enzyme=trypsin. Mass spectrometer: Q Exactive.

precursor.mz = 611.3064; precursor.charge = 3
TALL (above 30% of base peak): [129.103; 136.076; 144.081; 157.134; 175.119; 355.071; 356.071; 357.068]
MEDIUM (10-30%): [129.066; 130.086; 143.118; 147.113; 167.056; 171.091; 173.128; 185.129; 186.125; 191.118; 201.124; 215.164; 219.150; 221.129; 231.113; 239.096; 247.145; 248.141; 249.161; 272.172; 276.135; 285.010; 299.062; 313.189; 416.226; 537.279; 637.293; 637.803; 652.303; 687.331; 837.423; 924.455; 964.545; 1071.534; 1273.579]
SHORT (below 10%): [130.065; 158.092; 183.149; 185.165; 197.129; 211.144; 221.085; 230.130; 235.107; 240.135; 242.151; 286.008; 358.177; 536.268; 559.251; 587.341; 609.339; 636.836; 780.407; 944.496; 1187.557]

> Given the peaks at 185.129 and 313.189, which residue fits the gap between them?
The two peaks differ by 128.060; this matches glutamine (Q), residue mass 128.059.

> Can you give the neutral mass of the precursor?
Computed: 1830.897 Da. Method: (m/z − 1.00728) × 3.

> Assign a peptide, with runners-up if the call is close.
1. AIQFVSDFSGKDFQSR | near certain

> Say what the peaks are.
175.119,y1
537.279,y4
652.303,y5
780.407,y6
837.423,y7
924.455,y8
1071.534,y9
536.268,y9++
1273.579,y11
637.293,y11++
185.129,b2
313.189,b3
158.092,y1-NH3
157.134,a2

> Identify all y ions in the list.
y1, y4, y5, y6, y7, y8, y9 and y11.